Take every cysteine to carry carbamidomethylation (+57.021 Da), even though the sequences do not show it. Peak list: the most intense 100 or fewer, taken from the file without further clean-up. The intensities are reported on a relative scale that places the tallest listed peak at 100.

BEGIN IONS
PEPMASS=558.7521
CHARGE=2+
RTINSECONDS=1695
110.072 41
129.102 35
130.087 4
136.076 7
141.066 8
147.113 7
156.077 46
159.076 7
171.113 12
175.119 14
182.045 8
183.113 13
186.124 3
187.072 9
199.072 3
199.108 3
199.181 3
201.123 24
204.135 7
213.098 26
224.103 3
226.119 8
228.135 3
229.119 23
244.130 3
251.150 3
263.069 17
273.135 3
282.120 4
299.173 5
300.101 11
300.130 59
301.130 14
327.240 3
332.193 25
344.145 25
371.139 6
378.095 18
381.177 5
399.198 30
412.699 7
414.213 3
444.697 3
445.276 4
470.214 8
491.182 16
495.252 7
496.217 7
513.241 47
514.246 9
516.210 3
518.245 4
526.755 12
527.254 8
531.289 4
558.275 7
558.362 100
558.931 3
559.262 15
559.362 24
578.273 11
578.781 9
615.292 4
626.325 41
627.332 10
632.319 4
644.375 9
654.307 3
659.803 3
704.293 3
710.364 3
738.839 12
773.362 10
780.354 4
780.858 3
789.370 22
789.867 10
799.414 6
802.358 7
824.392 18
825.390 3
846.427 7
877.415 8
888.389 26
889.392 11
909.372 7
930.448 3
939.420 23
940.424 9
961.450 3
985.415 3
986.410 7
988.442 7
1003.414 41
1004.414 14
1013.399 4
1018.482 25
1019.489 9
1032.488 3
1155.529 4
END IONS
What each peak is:
mz,ion
156.077,y(1)
213.098,y(2)
300.130,y(3)
399.198,y(4)
513.241,y(5)
626.325,y(6)
773.362,y(7)
888.389,y(8)
444.697,y(8)++
1003.414,y(9)
229.119,b(2)
344.145,b(3)
491.182,b(4)
282.120,y(3)-H2O
496.217,y(5)-NH3
824.392,y(8)-CH4SO
412.699,y(8)-CH4SO++
939.420,y(9)-CH4SO
654.307,b(6)-CH4SO
201.123,a(2)
526.755,p-CH4SO++
226.119,int VSG-H2O
228.135,int LN
244.130,int VSG
263.069,int DM(+15.99)
378.095,int DDM(+15.99)
110.072,imm H
301.130,y(3) iso1
514.246,y(5) iso1
527.254,p-CH4SO++ iso1
627.332,y(6) iso1
825.390,y(8)-CH4SO iso1
889.392,y(8) iso1
940.424,y(9)-CH4SO iso1
1004.414,y(9) iso1
First choice: IDDM(+15.99)LNVSGH
Chance of being right: 0.99
Modifications: oxidation on M4; Mass error: -1.9 ppm; Cleavages seen: 9 of 9; Protein's organism: Homo sapiens; Residues whose order the peaks leave open: none

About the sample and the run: The biological source of the sample is Homo sapiens. Spectra were acquired by HCD fragmentation.